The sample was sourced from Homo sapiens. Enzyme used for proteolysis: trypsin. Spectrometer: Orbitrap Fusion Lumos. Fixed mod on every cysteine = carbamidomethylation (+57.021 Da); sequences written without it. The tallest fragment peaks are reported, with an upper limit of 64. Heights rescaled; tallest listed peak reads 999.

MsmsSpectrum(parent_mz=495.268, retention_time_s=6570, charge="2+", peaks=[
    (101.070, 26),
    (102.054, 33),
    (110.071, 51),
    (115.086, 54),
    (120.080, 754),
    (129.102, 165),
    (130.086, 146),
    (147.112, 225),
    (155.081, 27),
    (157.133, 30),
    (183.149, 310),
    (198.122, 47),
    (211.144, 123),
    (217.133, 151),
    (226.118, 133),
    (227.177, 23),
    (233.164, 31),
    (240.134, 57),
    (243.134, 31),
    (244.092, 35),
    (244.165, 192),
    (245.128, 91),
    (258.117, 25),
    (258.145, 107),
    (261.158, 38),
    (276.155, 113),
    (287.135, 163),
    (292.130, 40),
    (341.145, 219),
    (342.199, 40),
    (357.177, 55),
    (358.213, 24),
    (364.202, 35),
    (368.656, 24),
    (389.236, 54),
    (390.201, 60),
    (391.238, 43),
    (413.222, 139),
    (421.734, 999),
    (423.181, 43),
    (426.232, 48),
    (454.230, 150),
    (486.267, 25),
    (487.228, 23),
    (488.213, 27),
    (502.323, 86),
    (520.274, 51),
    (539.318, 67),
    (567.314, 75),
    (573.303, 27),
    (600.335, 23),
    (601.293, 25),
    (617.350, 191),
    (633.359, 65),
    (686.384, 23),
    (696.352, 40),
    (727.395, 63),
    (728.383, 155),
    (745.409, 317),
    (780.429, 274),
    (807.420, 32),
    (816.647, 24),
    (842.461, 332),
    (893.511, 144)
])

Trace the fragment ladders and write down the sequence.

The precursor is at m/z 495.268, its charge is 2+, and its neutral mass is 988.521 Da.

Series: y; read from: C-terminus; start: water plus a proton (19.018):
y1 147.112: +128.094 = K
y2 276.155: +129.043 = E
y3 389.236: +113.081 = L/I
y4 502.323: +113.087 = L/I
y5 617.350: +115.027 = D
y6 745.409: +128.059 = Q
y7 842.461: +97.052 = P
Step from the final y ion to the whole peptide (MH+): 147.07 = F

The b ladder begins at 1.007 (a proton) and is read from the N-terminus:
b2 245.128: +244.121 = a mass that would fit F + P, or L/I + M
b4 488.213: +243.085 = a mass that would fit D + Q, or E + N, or G + W
b5 601.293: +113.080 = L/I
From the final b ion to the full peptide (MH+, water subtracted): 370.23 = an unread stretch

For the matched peptide, FPQDLLEK, the calculated mass is 988.523 Da. The steps do not tell L from I, so the letters chosen there are not shown by the ladders.

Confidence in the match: firm
Assignments:
101.070	imm(Q)
102.054	imm(E)
120.080	imm(F)
129.102	y1-H2O
130.086	y1-NH3
147.112	y1
198.122	int(PQ-CO)
217.133	a2
226.118	int(PQ)
227.177	int(LL)
243.134	int(LE)
244.092	int(QD)
245.128	b2
258.145	y2-H2O
276.155	y2
341.145	int(PQD)
342.199	int(DLL)
357.177	int(QDL)
364.202	y6-H2O^2+
389.236	y3
413.222	y7-NH3^2+
421.734	y7^2+
454.230	int(PQDL)
486.267	prec-H2O^2+
488.213	b4
502.323	y4
567.314	int(PQDLL)
573.303	a5
601.293	b5
617.350	y5
696.352	int(PQDLLE)
727.395	y6-H2O
728.383	y6-NH3
745.409	y6
842.461	y7